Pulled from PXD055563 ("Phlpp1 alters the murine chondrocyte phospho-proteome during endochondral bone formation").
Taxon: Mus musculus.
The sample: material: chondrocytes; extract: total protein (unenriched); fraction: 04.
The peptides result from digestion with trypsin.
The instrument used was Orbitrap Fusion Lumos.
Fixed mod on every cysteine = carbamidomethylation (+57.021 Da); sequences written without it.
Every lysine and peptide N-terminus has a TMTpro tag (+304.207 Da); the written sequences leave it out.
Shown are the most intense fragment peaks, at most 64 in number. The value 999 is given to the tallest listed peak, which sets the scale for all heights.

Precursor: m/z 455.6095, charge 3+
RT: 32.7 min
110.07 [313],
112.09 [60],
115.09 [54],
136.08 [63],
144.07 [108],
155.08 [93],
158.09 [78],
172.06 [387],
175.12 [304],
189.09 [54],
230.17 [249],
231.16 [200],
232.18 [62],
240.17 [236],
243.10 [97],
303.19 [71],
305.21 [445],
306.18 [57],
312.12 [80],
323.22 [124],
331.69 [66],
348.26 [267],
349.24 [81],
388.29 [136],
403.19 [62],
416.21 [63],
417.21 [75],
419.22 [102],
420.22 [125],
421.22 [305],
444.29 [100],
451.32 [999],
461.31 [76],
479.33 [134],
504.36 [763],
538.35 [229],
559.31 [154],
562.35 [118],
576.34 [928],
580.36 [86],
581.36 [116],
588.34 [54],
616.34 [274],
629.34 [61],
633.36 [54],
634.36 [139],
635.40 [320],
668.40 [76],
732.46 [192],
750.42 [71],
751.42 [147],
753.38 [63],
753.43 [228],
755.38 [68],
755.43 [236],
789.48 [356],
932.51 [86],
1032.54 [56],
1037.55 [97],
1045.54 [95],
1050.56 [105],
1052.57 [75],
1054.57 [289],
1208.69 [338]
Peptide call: RDGPPSK (prob. 99%)
Modified residues: only the fixed ones; Cleavages seen: 6 of 6; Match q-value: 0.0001; Protein's organism: Mus musculus; Precursor neutral mass: 1363.807 Da; Order taken from the database: none
Peak identities: immonium R-NH3 = 112.09, b1++ = 231.16, cleaved tag = 305.21, y1 = 451.32, b1 = 461.31, y2 = 538.35, b2-NH3 = 559.31, b2 = 576.34, b3-NH3 = 616.34, b3 = 633.36, y3 = 635.40, y4 = 732.46, y5 = 789.48